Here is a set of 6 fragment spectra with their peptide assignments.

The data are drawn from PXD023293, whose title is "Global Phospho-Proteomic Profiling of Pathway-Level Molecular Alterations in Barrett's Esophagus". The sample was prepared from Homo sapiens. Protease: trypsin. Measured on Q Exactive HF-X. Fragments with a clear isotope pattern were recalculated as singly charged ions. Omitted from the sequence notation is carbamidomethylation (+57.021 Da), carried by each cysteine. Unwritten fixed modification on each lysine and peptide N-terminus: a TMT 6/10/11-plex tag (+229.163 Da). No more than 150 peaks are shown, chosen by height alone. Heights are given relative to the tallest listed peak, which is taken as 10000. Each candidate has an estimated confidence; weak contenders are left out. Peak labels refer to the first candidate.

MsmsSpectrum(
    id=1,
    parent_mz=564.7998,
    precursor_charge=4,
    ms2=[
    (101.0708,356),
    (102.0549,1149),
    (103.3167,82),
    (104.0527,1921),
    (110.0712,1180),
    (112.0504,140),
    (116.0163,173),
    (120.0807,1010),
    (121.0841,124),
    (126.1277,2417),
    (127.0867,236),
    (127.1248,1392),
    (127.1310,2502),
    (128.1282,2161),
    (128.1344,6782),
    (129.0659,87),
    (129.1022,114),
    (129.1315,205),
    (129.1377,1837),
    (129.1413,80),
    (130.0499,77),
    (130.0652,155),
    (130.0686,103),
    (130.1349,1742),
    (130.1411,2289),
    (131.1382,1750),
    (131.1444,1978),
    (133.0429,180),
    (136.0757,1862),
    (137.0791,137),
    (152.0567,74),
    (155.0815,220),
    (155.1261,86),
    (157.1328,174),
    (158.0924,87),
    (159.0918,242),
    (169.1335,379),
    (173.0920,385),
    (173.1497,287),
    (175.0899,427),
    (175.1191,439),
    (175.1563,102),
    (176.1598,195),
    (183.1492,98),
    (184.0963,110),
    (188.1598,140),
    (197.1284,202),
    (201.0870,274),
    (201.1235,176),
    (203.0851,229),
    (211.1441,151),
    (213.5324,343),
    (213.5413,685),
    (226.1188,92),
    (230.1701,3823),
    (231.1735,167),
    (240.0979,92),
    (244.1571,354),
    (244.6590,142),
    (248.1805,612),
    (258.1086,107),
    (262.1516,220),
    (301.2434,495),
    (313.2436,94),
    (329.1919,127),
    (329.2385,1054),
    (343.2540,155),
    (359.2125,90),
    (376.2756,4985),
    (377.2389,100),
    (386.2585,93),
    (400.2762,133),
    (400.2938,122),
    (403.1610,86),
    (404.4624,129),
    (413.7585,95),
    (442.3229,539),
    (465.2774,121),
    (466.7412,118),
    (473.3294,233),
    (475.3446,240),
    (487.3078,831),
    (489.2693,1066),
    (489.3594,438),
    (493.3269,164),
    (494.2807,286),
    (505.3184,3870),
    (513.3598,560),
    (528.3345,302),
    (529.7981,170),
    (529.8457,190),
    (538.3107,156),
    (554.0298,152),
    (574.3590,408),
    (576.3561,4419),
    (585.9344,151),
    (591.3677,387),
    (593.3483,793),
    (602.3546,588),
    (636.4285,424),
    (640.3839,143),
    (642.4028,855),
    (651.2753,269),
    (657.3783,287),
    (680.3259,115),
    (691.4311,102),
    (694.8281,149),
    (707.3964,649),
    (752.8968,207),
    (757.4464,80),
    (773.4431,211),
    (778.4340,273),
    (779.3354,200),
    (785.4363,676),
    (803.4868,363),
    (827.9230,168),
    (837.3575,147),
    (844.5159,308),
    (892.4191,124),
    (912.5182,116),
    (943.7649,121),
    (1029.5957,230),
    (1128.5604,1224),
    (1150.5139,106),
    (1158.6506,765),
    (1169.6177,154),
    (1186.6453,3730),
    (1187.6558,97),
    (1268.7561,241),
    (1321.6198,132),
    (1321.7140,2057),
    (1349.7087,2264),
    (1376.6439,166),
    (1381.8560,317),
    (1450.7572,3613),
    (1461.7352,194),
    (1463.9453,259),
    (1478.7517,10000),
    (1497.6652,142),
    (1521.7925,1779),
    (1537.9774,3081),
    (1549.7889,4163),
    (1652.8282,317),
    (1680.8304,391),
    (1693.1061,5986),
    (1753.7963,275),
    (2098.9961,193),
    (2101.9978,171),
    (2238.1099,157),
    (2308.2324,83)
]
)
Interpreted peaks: 101.0708 imm. Q | 102.0549 imm. E | 104.0527 imm. M | 126.1277 reporter | 127.1248 reporter | 127.1310 reporter | 128.1282 reporter | 128.1344 reporter | 129.1315 reporter | 129.1377 reporter | 129.1413 reporter | 130.1349 reporter | 130.1411 reporter | 131.1382 reporter | 131.1444 reporter | 136.0757 imm. Y | 137.0791 imm. Y 13C | 173.0920 int(AE-CO) | 175.0899 int(AM-CO) | 201.0870 int(AE) | 203.0851 int(AM) | 230.1701 whole tag | 231.1735 whole tag 13C | 240.0979 int(EQ-H2O) | 244.1571 y2-H2O++ | 244.6590 y2-H2O++ 13C | 258.1086 int(EQ) | 301.2434 a1 | 329.2385 b1 | 376.2756 y1 | 442.3229 b2 | 465.2774 b6++ | 487.3078 y2-H2O | 505.3184 y2 | 513.3598 b3 | 529.7981 b7++ | 576.3561 y3 | 642.4028 b4 | 707.3964 y4 | 773.4431 b5 | 778.4340 y5 | 912.5182 b6-NH3 | 1158.6506 a8 | 1169.6177 b8-NH3 | 1186.6453 b8 | 1187.6558 b8 13C | 1321.7140 a9 | 1349.7087 b9 | 1450.7572 a10 | 1461.7352 b10-NH3 | 1478.7517 b10 | 1521.7925 a11 | 1549.7889 b11 | 1652.8282 a12 | 1680.8304 b12
Peptide: VLAEMREQYEAMAEK
Est. probability: 99%
Precursor error: +0.2 ppm | Intensity explained: 73% | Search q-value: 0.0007 | Neutral mass: 2255.170 Da | Residues the ladder does not order: none

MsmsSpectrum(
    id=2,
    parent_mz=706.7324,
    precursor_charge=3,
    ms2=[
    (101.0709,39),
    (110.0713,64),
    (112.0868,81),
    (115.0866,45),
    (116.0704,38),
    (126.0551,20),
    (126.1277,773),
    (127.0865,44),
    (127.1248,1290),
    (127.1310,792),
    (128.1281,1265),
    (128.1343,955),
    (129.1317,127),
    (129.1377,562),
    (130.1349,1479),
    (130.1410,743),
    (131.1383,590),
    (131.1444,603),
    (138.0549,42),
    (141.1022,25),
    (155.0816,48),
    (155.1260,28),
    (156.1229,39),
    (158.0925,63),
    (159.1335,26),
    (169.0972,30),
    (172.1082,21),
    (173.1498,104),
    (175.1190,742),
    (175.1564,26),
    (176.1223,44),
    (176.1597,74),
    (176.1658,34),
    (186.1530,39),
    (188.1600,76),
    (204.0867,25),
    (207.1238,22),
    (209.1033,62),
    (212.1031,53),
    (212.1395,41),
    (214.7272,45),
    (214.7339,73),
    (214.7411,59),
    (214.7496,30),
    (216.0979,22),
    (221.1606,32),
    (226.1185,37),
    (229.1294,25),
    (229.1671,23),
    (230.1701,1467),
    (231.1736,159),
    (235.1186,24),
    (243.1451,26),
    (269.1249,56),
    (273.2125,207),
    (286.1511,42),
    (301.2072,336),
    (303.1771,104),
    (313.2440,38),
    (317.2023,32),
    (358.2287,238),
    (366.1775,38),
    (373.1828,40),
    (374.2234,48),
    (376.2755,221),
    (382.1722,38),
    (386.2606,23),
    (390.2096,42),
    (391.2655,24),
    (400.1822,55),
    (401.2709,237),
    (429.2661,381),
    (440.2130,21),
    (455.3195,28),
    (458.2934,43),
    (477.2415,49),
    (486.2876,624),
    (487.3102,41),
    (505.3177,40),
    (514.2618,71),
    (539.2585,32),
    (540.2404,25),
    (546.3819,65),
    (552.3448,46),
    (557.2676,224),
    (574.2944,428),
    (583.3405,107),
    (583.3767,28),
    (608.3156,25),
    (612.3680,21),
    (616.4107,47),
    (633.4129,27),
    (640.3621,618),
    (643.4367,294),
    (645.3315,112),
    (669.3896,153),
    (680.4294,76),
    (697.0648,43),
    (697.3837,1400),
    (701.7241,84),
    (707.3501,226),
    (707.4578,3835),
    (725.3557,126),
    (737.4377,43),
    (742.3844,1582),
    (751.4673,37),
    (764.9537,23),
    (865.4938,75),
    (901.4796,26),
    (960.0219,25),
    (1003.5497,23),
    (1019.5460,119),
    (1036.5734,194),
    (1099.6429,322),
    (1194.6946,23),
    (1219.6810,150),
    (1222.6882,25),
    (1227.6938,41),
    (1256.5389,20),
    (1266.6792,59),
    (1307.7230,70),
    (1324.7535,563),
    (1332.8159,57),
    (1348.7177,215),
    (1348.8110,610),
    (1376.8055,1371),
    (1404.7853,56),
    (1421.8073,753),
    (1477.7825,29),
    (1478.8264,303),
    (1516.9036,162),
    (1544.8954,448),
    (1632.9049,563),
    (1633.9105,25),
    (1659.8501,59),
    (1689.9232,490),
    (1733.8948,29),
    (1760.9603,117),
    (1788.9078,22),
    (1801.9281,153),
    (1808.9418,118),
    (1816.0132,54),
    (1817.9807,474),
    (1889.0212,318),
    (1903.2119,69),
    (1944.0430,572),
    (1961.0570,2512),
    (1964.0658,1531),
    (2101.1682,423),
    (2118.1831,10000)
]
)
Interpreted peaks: 101.0709 imm. Q | 112.0868 imm. R-NH3 | 126.1277 reporter | 127.0865 int(GP-CO) | 127.1248 reporter | 127.1310 reporter | 128.1281 reporter | 128.1343 reporter | 129.1317 reporter | 129.1377 reporter | 130.1349 reporter | 130.1410 reporter | 131.1383 reporter | 131.1444 reporter | 141.1022 int(PA-CO) | 155.0816 int(GP) | 158.0925 y1-NH3 | 169.0972 int(PA) | 175.1190 y1 | 176.1223 y1 13C | 212.1031 int(GPG) | 216.0979 int(SQ) | 226.1185 int(PQ) | 230.1701 whole tag | 231.1736 whole tag 13C | 269.1249 int(GPGG) | 273.2125 a1 | 286.1511 y2-NH3 | 301.2072 b1 | 303.1771 y2 | 358.2287 b2 | 373.1828 y3-NH3 | 390.2096 y3 | 400.1822 int(PSSQ) | 401.2709 a3 | 429.2661 b3 | 440.2130 int(PAPSS) | 455.3195 int(KP) | 458.2934 a4 | 477.2415 y4 | 486.2876 b4 | 557.2676 y5-NH3 | 574.2944 y5 | 583.3405 b5 | 583.3767 int(PQK) | 612.3680 a6 | 640.3621 b6 | 645.3315 y6 | 669.3896 a7 | 680.4294 int(PPQK) | 697.3837 b7 | 725.3557 y7-NH3 | 737.4377 b12++ | 742.3844 y7 | 751.4673 int(PQKPA) | 1019.5460 b10 | 1099.6429 y8 | 1227.6938 y9 | 1307.7230 y10-NH3 | 1324.7535 y10 | 1348.8110 a11 | 1376.8055 b11 | 1404.7853 y11-NH3 | 1421.8073 y11 | 1478.8264 y12 | 1516.9036 a13 | 1544.8954 b13 | 1632.9049 y14 | 1633.9105 y14 13C | 1689.9232 y15 | 1760.9603 y16 | 1816.0132 b16 | 1817.9807 y17 | 2118.1831 parent
Peptide: AGAGPGGPPQKPAPSSQR
Est. probability: 99%
Precursor error: +0.3 ppm | Intensity explained: 73% | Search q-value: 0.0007 | Neutral mass: 2117.175 Da | Residues the ladder does not order: none

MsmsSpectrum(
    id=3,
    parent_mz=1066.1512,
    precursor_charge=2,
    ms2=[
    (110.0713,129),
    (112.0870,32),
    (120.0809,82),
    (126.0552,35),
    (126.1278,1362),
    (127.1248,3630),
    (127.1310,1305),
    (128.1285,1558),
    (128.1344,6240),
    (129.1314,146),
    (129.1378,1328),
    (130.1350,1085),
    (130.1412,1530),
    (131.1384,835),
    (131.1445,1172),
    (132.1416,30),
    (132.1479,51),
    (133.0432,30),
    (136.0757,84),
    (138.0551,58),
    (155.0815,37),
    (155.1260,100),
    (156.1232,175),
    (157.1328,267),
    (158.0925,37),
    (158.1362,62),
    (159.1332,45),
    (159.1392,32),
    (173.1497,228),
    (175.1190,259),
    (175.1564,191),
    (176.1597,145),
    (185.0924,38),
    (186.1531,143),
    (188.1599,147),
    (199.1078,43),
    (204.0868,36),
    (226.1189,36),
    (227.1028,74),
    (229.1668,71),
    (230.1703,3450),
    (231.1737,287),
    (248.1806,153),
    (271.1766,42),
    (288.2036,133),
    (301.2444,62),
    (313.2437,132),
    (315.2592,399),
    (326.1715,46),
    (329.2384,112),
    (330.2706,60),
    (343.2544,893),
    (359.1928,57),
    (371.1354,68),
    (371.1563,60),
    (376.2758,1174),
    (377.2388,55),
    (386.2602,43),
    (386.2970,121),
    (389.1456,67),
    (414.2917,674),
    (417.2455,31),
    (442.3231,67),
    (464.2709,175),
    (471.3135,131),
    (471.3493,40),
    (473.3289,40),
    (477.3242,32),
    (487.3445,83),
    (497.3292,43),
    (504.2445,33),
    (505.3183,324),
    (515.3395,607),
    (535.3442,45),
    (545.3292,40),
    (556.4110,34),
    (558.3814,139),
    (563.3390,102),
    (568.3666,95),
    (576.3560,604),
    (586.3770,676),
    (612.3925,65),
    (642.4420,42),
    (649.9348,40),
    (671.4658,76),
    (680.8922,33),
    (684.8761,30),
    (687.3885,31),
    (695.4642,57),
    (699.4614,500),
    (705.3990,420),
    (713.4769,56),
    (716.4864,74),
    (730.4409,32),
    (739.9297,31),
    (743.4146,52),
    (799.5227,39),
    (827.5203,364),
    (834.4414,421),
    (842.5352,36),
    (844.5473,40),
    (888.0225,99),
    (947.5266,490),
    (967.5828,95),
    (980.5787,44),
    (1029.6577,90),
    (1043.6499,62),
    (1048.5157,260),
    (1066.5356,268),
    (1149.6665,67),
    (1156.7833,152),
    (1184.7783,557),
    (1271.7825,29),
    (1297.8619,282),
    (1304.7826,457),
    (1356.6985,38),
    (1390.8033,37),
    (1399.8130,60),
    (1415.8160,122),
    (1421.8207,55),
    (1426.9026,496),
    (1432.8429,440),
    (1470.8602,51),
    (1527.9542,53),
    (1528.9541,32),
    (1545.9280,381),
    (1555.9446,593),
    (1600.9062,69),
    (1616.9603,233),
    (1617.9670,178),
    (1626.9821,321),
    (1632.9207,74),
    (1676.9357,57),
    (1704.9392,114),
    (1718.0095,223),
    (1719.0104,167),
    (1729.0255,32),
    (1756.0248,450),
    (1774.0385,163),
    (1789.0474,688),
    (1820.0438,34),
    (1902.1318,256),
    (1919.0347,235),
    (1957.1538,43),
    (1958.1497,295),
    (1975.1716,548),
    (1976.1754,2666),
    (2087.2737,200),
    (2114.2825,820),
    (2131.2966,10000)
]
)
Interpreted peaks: 126.1278 reporter | 127.1248 reporter | 127.1310 reporter | 128.1285 reporter | 128.1344 reporter | 129.1314 reporter | 129.1378 reporter | 130.1350 reporter | 130.1412 reporter | 131.1384 reporter | 131.1445 reporter | 132.1416 reporter 13C | 132.1479 reporter 13C | 230.1703 whole tag | 231.1737 whole tag 13C | 315.2592 a1 | 343.2544 b1 | 376.2758 y1 | 386.2970 a2 | 414.2917 b2 | 487.3445 a3 | 497.3292 b3-H2O | 505.3183 y2 | 515.3395 b3 | 558.3814 a4 | 568.3666 b4-H2O | 576.3560 y3 | 586.3770 b4 | 671.4658 a5 | 687.3885 y4-H2O | 699.4614 b5 | 705.3990 y4 | 799.5227 a6 | 827.5203 b6 | 834.4414 y5 | 947.5266 y6 | 1156.7833 a7 | 1184.7783 b7 | 1297.8619 b8 | 1304.7826 y7 | 1415.8160 y8-NH3 | 1426.9026 b9 | 1432.8429 y8 | 1527.9542 a10 | 1528.9541 a10 13C | 1545.9280 y9 | 1555.9446 b10 | 1616.9603 y10 | 1617.9670 y10 13C | 1626.9821 b11 | 1718.0095 y11 | 1719.0104 y11 13C | 1756.0248 b12 | 1789.0474 y12 | 2131.2966 parent
Peptide: LATALQKLEEAEK
Est. probability: 99%
Precursor error: +0.5 ppm | Intensity explained: 80% | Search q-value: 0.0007 | Neutral mass: 2130.288 Da | Residues the ladder does not order: none

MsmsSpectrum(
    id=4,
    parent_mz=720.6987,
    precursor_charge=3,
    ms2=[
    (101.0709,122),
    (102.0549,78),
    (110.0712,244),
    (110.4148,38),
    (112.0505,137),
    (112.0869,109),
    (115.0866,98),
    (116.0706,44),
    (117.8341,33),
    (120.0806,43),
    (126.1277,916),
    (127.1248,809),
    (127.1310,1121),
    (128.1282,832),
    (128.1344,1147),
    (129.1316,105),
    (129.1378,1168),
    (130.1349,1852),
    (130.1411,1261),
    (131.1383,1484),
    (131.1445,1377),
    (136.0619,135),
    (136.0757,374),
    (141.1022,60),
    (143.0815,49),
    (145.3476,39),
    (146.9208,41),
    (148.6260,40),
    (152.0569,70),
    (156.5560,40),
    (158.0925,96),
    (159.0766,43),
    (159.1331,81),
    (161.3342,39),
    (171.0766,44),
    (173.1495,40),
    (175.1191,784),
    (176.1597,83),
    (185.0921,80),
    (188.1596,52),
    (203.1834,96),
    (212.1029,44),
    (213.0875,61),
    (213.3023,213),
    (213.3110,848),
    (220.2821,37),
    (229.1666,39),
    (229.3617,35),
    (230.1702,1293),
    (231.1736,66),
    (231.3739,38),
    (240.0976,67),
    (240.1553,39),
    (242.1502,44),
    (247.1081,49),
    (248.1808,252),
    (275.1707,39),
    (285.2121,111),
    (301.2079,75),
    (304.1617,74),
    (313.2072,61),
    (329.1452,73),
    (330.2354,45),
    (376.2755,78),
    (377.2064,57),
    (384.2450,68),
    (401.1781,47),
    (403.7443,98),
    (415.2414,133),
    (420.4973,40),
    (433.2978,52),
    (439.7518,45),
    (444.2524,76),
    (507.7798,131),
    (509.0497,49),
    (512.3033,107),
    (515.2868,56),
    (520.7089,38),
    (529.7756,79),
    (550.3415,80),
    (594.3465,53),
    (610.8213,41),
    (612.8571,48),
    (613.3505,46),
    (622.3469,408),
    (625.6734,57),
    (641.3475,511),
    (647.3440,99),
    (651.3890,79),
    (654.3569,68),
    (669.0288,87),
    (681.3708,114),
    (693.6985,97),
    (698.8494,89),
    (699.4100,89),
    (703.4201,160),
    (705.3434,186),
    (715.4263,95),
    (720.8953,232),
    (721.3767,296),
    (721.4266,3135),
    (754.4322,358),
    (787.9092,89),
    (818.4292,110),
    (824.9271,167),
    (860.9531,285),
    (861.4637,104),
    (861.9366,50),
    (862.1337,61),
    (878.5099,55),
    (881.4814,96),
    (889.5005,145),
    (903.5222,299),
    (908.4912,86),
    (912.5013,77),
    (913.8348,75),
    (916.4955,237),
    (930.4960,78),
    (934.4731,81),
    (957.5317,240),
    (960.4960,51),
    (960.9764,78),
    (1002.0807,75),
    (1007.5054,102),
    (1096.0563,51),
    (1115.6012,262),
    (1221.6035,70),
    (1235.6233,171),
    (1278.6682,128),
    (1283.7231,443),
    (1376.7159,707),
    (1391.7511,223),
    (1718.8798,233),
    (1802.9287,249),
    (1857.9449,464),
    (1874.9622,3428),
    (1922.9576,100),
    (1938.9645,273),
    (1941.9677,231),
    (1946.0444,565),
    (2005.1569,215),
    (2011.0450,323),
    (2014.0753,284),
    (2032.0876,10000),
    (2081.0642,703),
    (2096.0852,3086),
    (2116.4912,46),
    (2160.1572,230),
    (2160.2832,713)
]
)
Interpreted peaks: 101.0709 imm. Q | 102.0549 imm. E | 112.0869 imm. R-NH3 | 126.1277 reporter | 127.1248 reporter | 127.1310 reporter | 128.1282 reporter | 128.1344 reporter | 129.1316 reporter | 129.1378 reporter | 130.1349 reporter | 130.1411 reporter | 131.1383 reporter | 131.1445 reporter | 136.0757 imm. Y | 158.0925 y1-NH3 | 175.1191 y1 | 230.1702 whole tag | 231.1736 whole tag 13C | 304.1617 y2 | 377.2064 b1 | 384.2450 b2-CH4SO | 401.1781 y3-NH3 | 507.7798 y6-H2O++ | 512.3033 b3-CH4SO | 641.3475 b4-CH4SO | 705.3434 b4 | 754.4322 b5-CH4SO | 818.4292 b5 | 903.5222 y5 | 1115.6012 y7-CH4SO | 1278.6682 y8-CH4SO | 1391.7511 y9-CH4SO
Peptide: M[Oxidation]AQELYM[Oxidation]EQKNER
Est. probability: 90%
Precursor error: -0.6 ppm | Intensity explained: 34% | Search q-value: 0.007 | Neutral mass: 2159.074 Da | Residues the ladder does not order: A2-E4, Y6-E8, Q9-N11

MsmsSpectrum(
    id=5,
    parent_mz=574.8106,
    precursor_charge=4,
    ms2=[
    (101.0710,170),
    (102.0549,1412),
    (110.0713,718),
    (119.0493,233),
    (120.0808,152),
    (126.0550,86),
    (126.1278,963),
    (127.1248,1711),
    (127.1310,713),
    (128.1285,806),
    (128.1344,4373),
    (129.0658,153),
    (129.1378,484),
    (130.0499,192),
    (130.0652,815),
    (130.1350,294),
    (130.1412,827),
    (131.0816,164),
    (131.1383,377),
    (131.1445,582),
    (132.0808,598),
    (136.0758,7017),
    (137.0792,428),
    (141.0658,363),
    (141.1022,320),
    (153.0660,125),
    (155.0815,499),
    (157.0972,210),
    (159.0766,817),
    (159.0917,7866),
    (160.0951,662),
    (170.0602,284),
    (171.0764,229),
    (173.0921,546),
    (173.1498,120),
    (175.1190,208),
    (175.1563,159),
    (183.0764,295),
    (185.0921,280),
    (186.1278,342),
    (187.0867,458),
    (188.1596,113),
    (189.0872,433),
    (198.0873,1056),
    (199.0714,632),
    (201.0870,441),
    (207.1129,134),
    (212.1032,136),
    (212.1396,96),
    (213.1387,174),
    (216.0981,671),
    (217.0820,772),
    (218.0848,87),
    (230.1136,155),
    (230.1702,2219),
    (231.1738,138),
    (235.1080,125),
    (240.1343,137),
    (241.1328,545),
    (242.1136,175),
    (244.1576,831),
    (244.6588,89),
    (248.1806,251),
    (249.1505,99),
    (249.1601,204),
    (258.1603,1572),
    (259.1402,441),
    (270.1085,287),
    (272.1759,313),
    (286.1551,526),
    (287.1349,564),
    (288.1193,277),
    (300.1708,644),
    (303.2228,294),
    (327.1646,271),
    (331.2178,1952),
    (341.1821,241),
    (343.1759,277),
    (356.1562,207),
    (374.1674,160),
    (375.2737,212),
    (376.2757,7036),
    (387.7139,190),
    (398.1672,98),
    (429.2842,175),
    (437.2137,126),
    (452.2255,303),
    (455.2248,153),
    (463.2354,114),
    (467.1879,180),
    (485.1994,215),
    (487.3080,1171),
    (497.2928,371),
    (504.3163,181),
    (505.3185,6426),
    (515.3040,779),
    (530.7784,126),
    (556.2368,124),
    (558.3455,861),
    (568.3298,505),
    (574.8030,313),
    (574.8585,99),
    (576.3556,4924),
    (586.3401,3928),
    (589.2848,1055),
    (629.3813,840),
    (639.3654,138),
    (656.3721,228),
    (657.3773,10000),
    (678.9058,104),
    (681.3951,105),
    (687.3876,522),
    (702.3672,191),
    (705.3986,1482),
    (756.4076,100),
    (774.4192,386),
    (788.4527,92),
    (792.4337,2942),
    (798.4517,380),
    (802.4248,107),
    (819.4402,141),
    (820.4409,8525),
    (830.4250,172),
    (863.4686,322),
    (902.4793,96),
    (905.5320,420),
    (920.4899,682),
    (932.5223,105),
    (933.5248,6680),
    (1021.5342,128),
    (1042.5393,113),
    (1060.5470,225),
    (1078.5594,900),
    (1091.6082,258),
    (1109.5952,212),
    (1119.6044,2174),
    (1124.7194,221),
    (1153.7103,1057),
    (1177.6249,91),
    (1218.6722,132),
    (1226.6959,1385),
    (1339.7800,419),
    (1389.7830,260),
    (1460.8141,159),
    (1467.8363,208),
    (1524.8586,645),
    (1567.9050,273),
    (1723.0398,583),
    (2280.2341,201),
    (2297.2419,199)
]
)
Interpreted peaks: 101.0710 int(GA-CO) | 102.0549 imm. E | 126.1278 reporter | 127.1248 reporter | 127.1310 reporter | 128.1285 reporter | 128.1344 reporter | 129.0658 int(GA) | 129.1378 reporter | 130.1350 reporter | 130.1412 reporter | 131.0816 int(SA-CO) | 131.1383 reporter | 131.1445 reporter | 136.0758 imm. Y | 137.0792 imm. Y 13C | 141.0658 int(SA-H2O) | 157.0972 int(VG) | 159.0766 int(SA) | 159.0917 imm. W | 160.0951 imm. W 13C | 173.0921 int(EA-CO) | 183.0764 int(EA-H2O) | 185.0921 int(PS) | 189.0872 int(SE-CO) | 198.0873 int(GTG-H2O) | 199.0714 int(SE-H2O) | 201.0870 int(EA) | 207.1129 int(AY-CO) | 212.1032 int(SAA-H2O) | 216.0981 int(GTG) | 217.0820 int(SE) | 218.0848 int(SE) 13C | 230.1136 int(SAA) | 230.1702 whole tag | 231.1738 whole tag 13C | 235.1080 int(AY) | 244.1576 y2-H2O++ | 244.6588 y2-H2O++ 13C | 258.1603 int(WV-CO) | 270.1085 int(ASE-H2O) | 272.1759 int(LW-CO) | 286.1551 int(WV) | 287.1349 int(GTGA) | 288.1193 int(ASE) | 300.1708 int(LW) | 303.2228 a1 | 327.1646 int(PSAA) | 331.2178 b1 | 343.1759 int(WVG) | 376.2757 y1 | 387.7139 y5-H2O++ | 463.2354 int(YLW) | 487.3080 a3 | 497.2928 b3-H2O | 505.3185 y2 | 515.3040 b3 | 530.7784 y9-H2O++ | 558.3455 y3-H2O | 568.3298 b4-H2O | 586.3401 b4 | 629.3813 a5 | 639.3654 b5-H2O | 657.3773 b5 | 687.3876 y4-H2O | 705.3986 y4 | 774.4192 y5-H2O | 792.4337 y5 | 802.4248 b6-H2O | 820.4409 b6 | 863.4686 y6 | 902.4793 y7-H2O | 905.5320 a7 | 920.4899 y7 | 933.5248 b7 | 1021.5342 y8 | 1060.5470 y9-H2O | 1078.5594 y9 | 1091.6082 a8 | 1119.6044 b8 | 1177.6249 y10 | 1218.6722 b9
Peptide: TPSAAYLWVGTGASEAEK
Est. probability: 99%
Precursor error: -0.9 ppm | Intensity explained: 81% | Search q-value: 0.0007 | Neutral mass: 2295.213 Da | Residues the ladder does not order: P2-S3, E15-A16

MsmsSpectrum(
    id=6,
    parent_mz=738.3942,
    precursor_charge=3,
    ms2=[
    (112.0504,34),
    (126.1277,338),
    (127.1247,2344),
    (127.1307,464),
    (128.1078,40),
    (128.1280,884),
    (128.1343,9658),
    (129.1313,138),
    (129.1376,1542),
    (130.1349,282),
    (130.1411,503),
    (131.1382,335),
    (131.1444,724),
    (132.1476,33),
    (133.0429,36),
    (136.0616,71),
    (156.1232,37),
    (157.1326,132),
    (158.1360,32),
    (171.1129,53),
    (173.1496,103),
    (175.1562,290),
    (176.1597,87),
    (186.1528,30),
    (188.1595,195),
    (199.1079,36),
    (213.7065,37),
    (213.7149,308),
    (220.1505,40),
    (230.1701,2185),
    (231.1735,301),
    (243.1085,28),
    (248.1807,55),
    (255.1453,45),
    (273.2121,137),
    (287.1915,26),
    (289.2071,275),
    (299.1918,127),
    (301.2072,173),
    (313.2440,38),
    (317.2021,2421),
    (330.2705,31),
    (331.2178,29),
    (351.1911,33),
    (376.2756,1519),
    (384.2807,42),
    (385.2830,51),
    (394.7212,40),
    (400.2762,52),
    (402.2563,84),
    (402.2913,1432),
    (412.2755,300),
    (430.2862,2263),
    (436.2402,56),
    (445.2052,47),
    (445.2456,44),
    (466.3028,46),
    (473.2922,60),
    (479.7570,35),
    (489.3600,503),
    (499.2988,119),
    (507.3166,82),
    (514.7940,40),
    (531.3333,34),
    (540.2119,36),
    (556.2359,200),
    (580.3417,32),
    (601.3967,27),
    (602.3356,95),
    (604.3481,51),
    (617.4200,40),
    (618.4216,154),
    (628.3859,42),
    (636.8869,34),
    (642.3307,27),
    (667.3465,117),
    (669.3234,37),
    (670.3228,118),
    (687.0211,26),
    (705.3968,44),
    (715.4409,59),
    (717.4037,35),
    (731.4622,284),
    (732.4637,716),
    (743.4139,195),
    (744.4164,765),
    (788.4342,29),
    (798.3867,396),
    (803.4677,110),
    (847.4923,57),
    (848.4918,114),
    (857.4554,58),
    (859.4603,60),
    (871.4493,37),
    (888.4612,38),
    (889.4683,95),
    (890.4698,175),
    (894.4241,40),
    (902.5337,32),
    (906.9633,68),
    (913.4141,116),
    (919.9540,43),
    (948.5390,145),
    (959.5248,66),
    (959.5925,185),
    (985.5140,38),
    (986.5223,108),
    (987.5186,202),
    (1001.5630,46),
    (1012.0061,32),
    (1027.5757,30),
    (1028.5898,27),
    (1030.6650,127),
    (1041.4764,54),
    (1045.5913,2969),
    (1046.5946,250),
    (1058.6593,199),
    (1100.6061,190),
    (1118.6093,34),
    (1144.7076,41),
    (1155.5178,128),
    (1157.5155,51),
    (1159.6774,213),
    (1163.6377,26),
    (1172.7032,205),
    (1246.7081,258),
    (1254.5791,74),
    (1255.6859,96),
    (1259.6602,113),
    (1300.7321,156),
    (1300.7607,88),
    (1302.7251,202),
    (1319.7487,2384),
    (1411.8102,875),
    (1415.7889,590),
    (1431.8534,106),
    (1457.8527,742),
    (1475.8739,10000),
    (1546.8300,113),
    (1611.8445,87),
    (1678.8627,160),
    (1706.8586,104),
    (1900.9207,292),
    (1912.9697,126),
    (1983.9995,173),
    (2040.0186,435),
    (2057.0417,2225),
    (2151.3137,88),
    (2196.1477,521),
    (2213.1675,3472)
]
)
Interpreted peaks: 126.1277 reporter | 127.1247 reporter | 127.1307 reporter | 128.1280 reporter | 128.1343 reporter | 129.1313 reporter | 129.1376 reporter | 130.1349 reporter | 130.1411 reporter | 131.1382 reporter | 131.1444 reporter | 132.1476 reporter 13C | 133.0429 imm. C(cam) | 230.1701 whole tag | 231.1735 whole tag 13C | 273.2121 a1 | 301.2072 b1 | 376.2756 y1 | 402.2563 b2 | 473.2922 b3 | 507.3166 y2 | 602.3356 b4 | 667.3465 y3 | 798.3867 y4 | 913.4141 y5 | 959.5925 b5 | 1030.6650 a6 | 1041.4764 y6 | 1058.6593 b6 | 1144.7076 a7 | 1155.5178 y7 | 1172.7032 b7 | 1254.5791 y8 | 1300.7607 b8 | 1415.7889 b9 | 1546.8300 b10 | 1611.8445 y9 | 1678.8627 a11 | 1706.8586 b11 | 1912.9697 y12 | 2213.1675 parent
Peptide: ATAEKVNQDMCMK
Est. probability: 90%
Precursor error: -0.7 ppm | Intensity explained: 44% | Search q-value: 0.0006 | Neutral mass: 2212.161 Da | Residues the ladder does not order: none